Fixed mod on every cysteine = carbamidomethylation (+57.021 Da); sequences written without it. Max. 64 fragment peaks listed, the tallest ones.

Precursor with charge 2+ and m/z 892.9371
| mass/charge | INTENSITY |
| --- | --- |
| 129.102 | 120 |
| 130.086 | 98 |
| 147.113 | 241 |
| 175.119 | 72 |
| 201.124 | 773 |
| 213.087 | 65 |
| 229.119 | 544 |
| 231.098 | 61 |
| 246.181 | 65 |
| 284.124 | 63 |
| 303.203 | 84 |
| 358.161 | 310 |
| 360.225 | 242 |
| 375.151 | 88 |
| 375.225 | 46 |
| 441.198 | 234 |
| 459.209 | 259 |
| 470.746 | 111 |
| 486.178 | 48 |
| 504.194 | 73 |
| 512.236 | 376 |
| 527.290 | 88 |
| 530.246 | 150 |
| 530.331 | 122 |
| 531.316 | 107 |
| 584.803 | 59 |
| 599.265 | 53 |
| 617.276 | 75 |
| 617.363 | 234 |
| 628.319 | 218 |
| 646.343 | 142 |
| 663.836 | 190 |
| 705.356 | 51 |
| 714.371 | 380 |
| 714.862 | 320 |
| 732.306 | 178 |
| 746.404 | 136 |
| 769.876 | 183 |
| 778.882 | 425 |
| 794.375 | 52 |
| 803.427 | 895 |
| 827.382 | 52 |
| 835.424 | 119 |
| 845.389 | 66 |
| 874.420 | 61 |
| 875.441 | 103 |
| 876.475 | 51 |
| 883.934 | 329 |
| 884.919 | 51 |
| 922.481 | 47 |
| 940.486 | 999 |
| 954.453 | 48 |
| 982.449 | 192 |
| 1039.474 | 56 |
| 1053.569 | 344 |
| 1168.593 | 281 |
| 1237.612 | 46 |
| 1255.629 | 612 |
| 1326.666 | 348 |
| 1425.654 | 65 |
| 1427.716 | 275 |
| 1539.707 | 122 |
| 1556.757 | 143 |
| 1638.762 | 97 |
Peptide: DIETASDIHGESGLGGVK
Confidence in the match: 99%
Mods: none | Theoretical neutral mass: 1783.8588 Da | Explained intensity: 87% | Backbone bonds with an ion: 16 of 17 | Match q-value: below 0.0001 | Protein's organism: Photorhabdus laumondii | Neutral mass: 1783.860 Da | Order not fixed by the main ion series: G13-L14
Fragment annotation: 129.102 [y1-H2O], 130.086 [y1-NH3], 147.113 [y1], 201.124 [a2], 213.087 [internal ET-H2O], 229.119 [b2], 231.098 [internal ET], 246.181 [y2], 303.203 [y3], 358.161 [b3], 360.225 [y4], 375.151 [internal TASD], 441.198 [b4-H2O], 459.209 [b4], 470.746 [y10^2], 512.236 [b5-H2O], 527.290 [y11^2], 530.246 [b5], 530.331 [y6], 584.803 [y12^2], 599.265 [b6-H2O], 617.276 [b6], 617.363 [y7], 628.319 [y13^2], 663.836 [y14^2], 705.356 [y15-H2O^2], 732.306 [b7], 746.404 [y8], 769.876 [y16-H2O^2], 778.882 [y16^2], 803.427 [y9], 827.382 [b8-H2O], 835.424 [y17^2], 845.389 [b8], 883.934 [prec-H2O^2], 922.481 [y10-H2O], 940.486 [y10], 954.453 [a9], 982.449 [b9], 1039.474 [b10], 1053.569 [y11], 1168.593 [y12], 1237.612 [y13-H2O], 1255.629 [y13], 1326.666 [y14], 1425.654 [b14], 1427.716 [y15], 1539.707 [b16], 1556.757 [y16], 1638.762 [b17]

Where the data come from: The biological material was derived from Photorhabdus laumondii. Digestion protease: trypsin. Instrument for these spectra: Q Exactive.